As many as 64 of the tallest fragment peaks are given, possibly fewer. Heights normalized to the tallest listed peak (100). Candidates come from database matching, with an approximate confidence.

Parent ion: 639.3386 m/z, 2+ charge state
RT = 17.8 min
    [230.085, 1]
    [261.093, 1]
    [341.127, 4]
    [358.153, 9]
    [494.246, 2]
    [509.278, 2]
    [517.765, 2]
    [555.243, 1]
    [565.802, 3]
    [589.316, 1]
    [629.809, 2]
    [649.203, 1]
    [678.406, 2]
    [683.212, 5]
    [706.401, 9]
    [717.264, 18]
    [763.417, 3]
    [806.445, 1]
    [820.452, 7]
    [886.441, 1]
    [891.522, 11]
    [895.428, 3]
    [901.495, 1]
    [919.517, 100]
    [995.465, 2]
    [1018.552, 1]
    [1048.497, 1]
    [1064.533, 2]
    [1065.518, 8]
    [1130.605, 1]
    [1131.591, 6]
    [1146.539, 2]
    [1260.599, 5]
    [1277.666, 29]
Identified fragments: 1065.518 (y10), 706.401 (b6), 763.417 (b7 +G), 820.452 (b8 +G), 919.517 (b9 +V), 1130.605 (b11 +PN), 565.802 (b11 2+), 555.243 (y6-NH3), 1048.497 (y10-NH3), 901.495 (b9-H2O), 678.406 (a6), 891.522 (a9), 1277.666 (p), 494.246 (internal-GIHW)
Plausible peptides: {"VIGIHWGGVPNE": "99%"}
Mods: none
Theoretical neutral mass: 1276.6564 Da
Share of listed intensity explained: 72%
Bond coverage: 6 of 11
From protein: Glutamyl endopeptidase (sspA, P0C1U8)
Residues whose order the peaks leave open: V1-I2, G3-W6, P10-N11

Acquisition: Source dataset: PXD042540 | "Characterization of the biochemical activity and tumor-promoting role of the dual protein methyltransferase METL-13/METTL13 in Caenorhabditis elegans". Species: Caenorhabditis elegans. The study tests whether the C. elegans METTL13 ortholog METL-13 methylates elongation factor EEF-1A at the N-terminal G2 and at K55, as the human enzyme does. EEF-1A was enriched from wild-type and metl-13(tm6870) mutant worm extracts, and its methylation was measured by LC-MS/MS. enzyme=Glu-C.